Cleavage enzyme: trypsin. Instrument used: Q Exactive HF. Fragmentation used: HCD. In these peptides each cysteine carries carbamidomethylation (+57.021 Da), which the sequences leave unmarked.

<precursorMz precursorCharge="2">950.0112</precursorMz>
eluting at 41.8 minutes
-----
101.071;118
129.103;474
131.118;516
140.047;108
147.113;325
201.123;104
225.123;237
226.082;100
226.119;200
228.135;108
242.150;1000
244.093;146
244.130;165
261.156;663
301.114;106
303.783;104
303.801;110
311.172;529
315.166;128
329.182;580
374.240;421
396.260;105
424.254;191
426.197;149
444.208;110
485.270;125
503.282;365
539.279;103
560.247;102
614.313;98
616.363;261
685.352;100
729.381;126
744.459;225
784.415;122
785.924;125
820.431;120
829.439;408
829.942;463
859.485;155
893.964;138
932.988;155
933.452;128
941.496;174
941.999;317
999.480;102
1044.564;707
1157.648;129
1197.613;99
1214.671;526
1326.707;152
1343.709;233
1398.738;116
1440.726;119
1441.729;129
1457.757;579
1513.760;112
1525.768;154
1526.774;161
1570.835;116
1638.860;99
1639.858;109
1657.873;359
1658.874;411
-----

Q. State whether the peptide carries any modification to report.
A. Modifications to report: none.

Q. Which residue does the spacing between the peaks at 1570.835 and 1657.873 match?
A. Between the peaks lies a gap of 87.038, matching serine (S), for which the residue mass is 87.032.

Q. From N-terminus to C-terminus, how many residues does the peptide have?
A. 17 amino acid residues.

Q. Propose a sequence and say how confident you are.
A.
1) LQSLNEGLGQDKLELNK: 0.99

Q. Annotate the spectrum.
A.
101.07	imm(Q)
129.10	y1-H2O+
147.11	y1+
201.12	internal SL
225.12	b2-NH3+
226.08	internal NE-H2O
228.14	internal LN
242.15	b2+
244.09	internal NE
244.13	y2-NH3+
261.16	y2+
301.11	internal NEG
311.17	b3-H2O+
315.17	internal SLN
329.18	b3+
374.24	y3+
424.25	b4-H2O+
444.21	internal SLNE
485.27	y4-H2O+
503.28	y4+
539.28	b5-NH3+
616.36	y5+
685.35	b6+
729.38	y13++
744.46	y6+
785.92	y14++
820.43	y15-H2O++
829.44	y15++
829.94	y15++ isotope
859.49	y7+
941.50	p-NH3++
942.00	p-NH3++ isotope
1044.56	y9+
1157.65	y10+
1214.67	y11+
1343.71	y12+
1440.73	y13-NH3+
1441.73	y13-NH3+ isotope
1457.76	y13+
1525.77	b14+
1526.77	b14+ isotope
1570.84	y14+
1638.86	b15+
1639.86	y15-H2O+
1657.87	y15+
1658.87	y15+ isotope

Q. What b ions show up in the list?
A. b2, b3, b6, b14 and b15.

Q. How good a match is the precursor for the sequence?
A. That is an error of -1.6 ppm, since the calculated m/z is 950.0127.

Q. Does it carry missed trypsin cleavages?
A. Total missed: 1 (after K12).

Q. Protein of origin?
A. Rootletin-like isoform X1 (LOC116290534, A0A6P8HCS5, Actinia tenebrosa), residues 787 to 803.